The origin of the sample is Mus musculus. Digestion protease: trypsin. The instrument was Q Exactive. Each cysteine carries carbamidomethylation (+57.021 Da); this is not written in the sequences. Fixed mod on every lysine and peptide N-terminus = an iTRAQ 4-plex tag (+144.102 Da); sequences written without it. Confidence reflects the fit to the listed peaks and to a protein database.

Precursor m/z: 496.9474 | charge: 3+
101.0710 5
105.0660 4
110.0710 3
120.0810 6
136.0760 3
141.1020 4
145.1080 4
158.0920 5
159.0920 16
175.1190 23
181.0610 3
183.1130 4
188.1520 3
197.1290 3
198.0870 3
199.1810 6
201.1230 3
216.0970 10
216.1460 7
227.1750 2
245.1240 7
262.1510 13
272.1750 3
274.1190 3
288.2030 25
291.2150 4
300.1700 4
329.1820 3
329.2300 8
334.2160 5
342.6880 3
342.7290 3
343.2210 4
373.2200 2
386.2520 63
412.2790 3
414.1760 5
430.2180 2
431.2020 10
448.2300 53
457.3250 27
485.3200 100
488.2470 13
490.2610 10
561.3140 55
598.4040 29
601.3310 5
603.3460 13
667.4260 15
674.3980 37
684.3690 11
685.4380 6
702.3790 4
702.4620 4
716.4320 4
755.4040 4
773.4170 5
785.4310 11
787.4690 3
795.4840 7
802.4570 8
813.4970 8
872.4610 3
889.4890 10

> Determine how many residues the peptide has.
12 residues in total.

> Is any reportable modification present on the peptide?
Yes, it has deamidation on N1.

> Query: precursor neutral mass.
1487.820 Da, the result of (m/z minus 1.00728) times 3.

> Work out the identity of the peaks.
y1 +R at 175.1190; y2 +L at 288.2030; y4 +SD at 490.2610; y5 +I at 603.3460; y6 +I at 716.4320; y7 +A at 787.4690; b2 +N(deam)I at 373.2200; b3 +D at 488.2470; b4 +L at 601.3310; b5 +T at 702.3790; b6 +A at 773.4170; y1-NH3 at 158.0920; b5-H2O at 684.3690; b6-H2O at 755.4040; intact tag at 145.1080

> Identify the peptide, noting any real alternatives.
N(deam)IDLTAIISDLR [0.90]